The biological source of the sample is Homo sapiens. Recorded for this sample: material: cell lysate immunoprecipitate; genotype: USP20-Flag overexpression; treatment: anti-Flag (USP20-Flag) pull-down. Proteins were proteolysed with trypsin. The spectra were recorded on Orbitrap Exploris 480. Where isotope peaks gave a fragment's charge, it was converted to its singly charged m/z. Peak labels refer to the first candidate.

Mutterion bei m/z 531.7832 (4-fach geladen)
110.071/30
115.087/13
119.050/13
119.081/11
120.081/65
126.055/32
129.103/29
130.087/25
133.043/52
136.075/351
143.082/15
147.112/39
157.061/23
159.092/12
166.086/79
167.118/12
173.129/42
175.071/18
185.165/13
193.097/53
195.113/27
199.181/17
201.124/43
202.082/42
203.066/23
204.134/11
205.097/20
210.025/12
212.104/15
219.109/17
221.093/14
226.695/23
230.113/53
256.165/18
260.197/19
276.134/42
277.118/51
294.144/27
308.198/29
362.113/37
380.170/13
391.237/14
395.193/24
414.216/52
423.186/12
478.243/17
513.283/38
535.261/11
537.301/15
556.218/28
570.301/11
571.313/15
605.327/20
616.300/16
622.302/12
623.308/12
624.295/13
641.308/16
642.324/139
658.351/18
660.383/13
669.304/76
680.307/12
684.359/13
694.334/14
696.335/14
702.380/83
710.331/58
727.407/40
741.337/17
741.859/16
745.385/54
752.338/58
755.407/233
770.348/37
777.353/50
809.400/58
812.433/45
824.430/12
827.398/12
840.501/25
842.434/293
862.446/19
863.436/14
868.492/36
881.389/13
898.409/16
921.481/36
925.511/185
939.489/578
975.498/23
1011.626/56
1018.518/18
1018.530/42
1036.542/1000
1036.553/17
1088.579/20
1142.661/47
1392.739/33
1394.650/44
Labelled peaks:
ion	m/z
y1 +K	147.112
y2 +I	260.197
y5 +SSH	571.313
y6 +S	658.351
y7 +S	745.385
y8 +P	842.434
y9 +P	939.489
y10 +P	1036.542
b3 +YIH	414.216
b4 +V	513.283
b5 +E	642.324
b6 +L	755.407
b7 +I	868.492
b8 +G	925.511
b9 +Y	1088.579
y1-H2O	129.103
y1-NH3	130.087
y8-H2O	824.430
y9-H2O	921.481
y10-H2O	1018.530
a7	840.501
SS-H2O internal	157.061
PP-CO internal	167.118
SS internal	175.071
GY-CO internal	193.097
PP internal	195.113
GY internal	221.093
immonium H	110.071
immonium Y	136.075
Likeliest peptide: YIHVELIGYPPPSSSSHIK
ID confidence: very strong
Monoisotopic mass: 2123.1051 Da | Precursor error: -0.7 ppm | Bond coverage: 14 of 18 | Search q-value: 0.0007 | Source protein: E3 ubiquitin-protein ligase HERC2 (HERC2, O95714) | Order not fixed by the main ion series: Y1-H3, S15-H17